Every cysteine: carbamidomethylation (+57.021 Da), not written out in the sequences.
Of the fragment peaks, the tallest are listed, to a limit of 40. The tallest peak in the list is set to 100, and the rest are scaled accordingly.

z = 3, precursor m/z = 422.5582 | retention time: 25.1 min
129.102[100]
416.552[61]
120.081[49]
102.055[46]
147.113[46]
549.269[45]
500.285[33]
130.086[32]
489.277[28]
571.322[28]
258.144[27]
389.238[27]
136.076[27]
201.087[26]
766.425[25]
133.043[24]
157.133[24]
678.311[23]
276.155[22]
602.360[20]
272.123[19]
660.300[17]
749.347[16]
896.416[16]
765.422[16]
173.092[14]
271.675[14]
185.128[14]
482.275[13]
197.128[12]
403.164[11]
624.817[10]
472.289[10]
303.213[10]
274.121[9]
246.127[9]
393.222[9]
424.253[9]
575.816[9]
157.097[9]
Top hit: QLKFAECLEK (confidence 99%)
Molecular formula: C56H92N14O17S
Monoisotopic mass: 1264.6486 Da
Share of listed intensity explained: 71%
Backbone bonds with an ion: 7 of 9
Protein: Serine/arginine repetitive matrix protein 1 (SRRM1, Q8IYB3)
Taxon: Homo sapiens
Measured neutral mass: 1264.653 Da
Stretches of unproven order: Q1-K3
Annotated peaks: 102.06 (imm E); 120.08 (imm F); 129.10 (y1-H2O); 130.09 (y1-NH3); 133.04 (imm C(cam)); 147.11 (y1); 173.09 (int(AE-CO)); 201.09 (int(AE)); 246.13 (int(CL-CO)); 258.14 (y2-H2O); 274.12 (int(CL)); 276.16 (y2); 389.24 (y3); 403.16 (int(ECL)); 416.55 (precursor-H2O 3+); 500.29 (b4-NH3); 549.27 (y4); 571.32 (b5-NH3); 660.30 (y5-H2O); 678.31 (y5); 749.35 (y6); 896.42 (y7)

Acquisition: The sample material stems from Homo sapiens. Conditions of this sample: strain: HEK293T; material: cells. The proteins had been digested by trypsin. Ion dissociation was performed by HCD.